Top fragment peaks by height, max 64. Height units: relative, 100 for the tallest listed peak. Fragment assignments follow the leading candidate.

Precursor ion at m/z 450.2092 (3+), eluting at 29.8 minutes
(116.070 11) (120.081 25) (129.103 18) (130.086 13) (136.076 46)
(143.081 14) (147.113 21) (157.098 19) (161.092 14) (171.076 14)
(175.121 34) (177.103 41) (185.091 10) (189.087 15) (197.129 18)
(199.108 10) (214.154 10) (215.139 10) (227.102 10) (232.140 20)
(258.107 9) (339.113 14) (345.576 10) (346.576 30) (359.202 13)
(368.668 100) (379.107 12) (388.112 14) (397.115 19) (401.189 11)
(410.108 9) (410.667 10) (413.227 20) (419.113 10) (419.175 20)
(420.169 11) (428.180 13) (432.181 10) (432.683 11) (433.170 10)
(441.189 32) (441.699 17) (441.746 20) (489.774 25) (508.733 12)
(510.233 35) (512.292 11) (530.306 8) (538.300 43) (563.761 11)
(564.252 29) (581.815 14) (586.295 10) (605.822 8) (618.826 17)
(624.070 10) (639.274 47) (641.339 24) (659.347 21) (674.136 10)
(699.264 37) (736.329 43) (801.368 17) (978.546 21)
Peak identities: y1 +R 175.121 | y3 +TH 413.227 | y4 +V 512.292 | y5 +E 641.339 | y6 +C(+57.02) 801.368 | y6^2 401.189 | y9^2 +GSA 508.733 | y10-18^2 563.761 | y10-17^2 564.252 | a2 177.103 | F immonium 120.081
Candidate sequences:
#1 GFQGSAC(+57.02)EVTHR	very strong
Modifications: carbamidomethylation on C7
Theoretical neutral mass: 1347.5990 Da
Error: +5.0 ppm
Matched intensity: 19%
Backbone bonds with an ion: 6 of 11
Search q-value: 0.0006
Measured neutral mass: 1347.606 Da
Peptide ends: one end was not made by the enzyme

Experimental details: The sample was digested using trypsin. Run on Orbitrap Fusion Lumos, fragmented with HCD.